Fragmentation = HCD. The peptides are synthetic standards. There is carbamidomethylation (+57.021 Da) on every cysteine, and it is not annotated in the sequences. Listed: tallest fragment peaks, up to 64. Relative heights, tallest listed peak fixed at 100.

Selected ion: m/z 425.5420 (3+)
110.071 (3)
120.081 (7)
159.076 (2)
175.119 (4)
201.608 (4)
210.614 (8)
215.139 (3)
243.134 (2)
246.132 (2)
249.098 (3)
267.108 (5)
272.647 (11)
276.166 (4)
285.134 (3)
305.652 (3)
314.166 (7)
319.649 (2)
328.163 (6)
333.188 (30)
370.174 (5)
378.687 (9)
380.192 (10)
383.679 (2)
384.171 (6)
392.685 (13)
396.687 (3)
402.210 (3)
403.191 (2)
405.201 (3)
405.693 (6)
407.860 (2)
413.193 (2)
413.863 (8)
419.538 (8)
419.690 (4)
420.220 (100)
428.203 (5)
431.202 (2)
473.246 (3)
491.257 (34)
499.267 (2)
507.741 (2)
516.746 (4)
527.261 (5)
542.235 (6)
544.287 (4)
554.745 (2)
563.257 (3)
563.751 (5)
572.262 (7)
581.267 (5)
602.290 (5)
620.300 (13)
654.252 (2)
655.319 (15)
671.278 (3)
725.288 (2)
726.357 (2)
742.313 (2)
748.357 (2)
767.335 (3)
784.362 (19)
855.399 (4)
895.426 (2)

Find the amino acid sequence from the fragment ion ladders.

The uncharged mass of the precursor at m/z 425.5420 (3+) is 1273.604 Da.

For the y series, read from the C-terminus and start from water plus a proton (19.018):
y1 175.119: +156.101 = R
y2 276.166: +101.047 = T
y3 333.188: +57.022 = G
y4 420.220: +87.032 = S
y5 491.257: +71.037 = A
y6 620.300: +129.043 = E
y7 748.357: +128.057 = Q
y8 895.426: +147.069 = F
Remaining mass between the last y ion and MH+: 379.19 = an unassigned stretch

From a start of one proton (1.007), the b ions read from the N-terminal end:
b2 243.134: +242.127 = a gap that could be E + L/I, or K + N
b3 380.192: +137.058 = H
b4 527.261: +147.069 = F
b5 655.319: +128.058 = Q
b6 784.362: +129.043 = E
b7 855.399: +71.037 = A

What the steps support is <gap 242.127>HFQEASGTR; they leave the rest open.

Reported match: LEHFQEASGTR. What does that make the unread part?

242.127: LE, 242.127 by calculation
The whole peptide comes to 1273.605 Da, against 1273.604 measured.

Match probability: 99%
Peak labels: 420.220 -> y4, 491.257 -> y5, 333.188 -> y3, 784.362 -> b6, 655.319 -> b5, 620.300 -> y6, 392.685 -> b6++, 380.192 -> b3, 210.614 -> y4++, 419.538 -> p-H2O+++, 572.262 -> y10-H2O++, 120.081 -> imm. F, 328.163 -> b5++, 384.171 -> b6-NH3++, 542.235 -> b10-NH3++, 581.267 -> y10++, 267.108 -> int. EH, 602.290 -> y6-H2O, 527.261 -> b4, 428.203 -> b7++, 516.746 -> y9++, 175.119 -> y1, 201.608 -> y4-H2O++, 419.690 -> b7-NH3++, 855.399 -> b7, 276.166 -> y2, 110.071 -> imm. H, 215.139 -> a2, 249.098 -> int. EH-H2O, 767.335 -> b6-NH3, 473.246 -> y5-H2O, 402.210 -> y4-H2O, 285.134 -> int. HF, 246.132 -> y5++, 413.193 -> int. HFQ, 507.741 -> y9-H2O++, 895.426 -> y8, 499.267 -> a4, 403.191 -> y4-NH3, 383.679 -> b6-H2O++, 243.134 -> b2, 159.076 -> int. AS, 319.649 -> b5-NH3++, 748.357 -> y7